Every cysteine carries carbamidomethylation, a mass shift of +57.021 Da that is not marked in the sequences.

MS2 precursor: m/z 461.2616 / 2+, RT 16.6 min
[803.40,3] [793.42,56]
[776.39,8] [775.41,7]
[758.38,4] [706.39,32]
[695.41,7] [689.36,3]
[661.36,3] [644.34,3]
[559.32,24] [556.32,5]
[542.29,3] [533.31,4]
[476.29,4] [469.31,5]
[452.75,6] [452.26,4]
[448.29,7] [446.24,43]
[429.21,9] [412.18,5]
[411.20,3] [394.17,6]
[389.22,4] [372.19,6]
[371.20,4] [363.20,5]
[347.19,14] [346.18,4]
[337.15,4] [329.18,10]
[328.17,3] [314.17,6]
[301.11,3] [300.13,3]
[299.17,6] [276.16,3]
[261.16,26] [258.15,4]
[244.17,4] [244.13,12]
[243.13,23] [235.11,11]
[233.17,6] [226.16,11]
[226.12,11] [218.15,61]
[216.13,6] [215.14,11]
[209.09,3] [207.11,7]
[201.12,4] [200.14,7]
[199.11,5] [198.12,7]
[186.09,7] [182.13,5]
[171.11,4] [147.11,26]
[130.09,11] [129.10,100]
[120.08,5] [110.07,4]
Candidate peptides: {"KSFIGQNK": "99%"}
Modified residues: none
Calculated monoisotopic mass: 920.5080 Da
Error: +0.7 ppm
Bonds covered: 7 of 7
Protein's organism: Homo sapiens
Observed mass: 920.509 Da
Order not fixed by the main ion series: none
Annotation: y1 = 147.11 | y2 = 261.16 | y3 = 389.22 | y4 = 446.24 | y5 = 559.32 | y6 = 706.39 | y7 = 793.42 | b2 = 216.13 | b3 = 363.20 | b4 = 476.29 | b5 = 533.31 | b6 = 661.36 | b7 = 775.41 | y1-H2O = 129.10 | y1-NH3 = 130.09 | y2-NH3 = 244.13 | y3-H2O = 371.20 | y3-NH3 = 372.19 | y4-NH3 = 429.21 | y5-NH3 = 542.29 | y6-NH3 = 689.36 | y7-NH3 = 776.39 | b2-H2O = 198.12 | b2-NH3 = 199.11 | b3-NH3 = 346.18 | b6-NH3 = 644.34 | b7-NH3 = 758.38 | a4 = 448.29 | prec-H2O++ = 452.26 | prec-NH3++ = 452.75 | int(IG) = 171.11 | int(GQ) = 186.09 | int(SF-CO) = 207.11 | int(SF) = 235.11 | int(IGQ) = 299.17 | int(GQN) = 300.13 | immonium F = 120.08

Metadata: Species of origin: Homo sapiens. Recorded for this sample: clinical group: histologically normal; time: adult; material: pancreas; extract: basic reversed-phase peptide fractionation; method: basic reversed-phase fractionation, LTQ Orbitrap Elite; fraction: 02. Protease: trypsin. For these spectra the fragmentation method was HCD.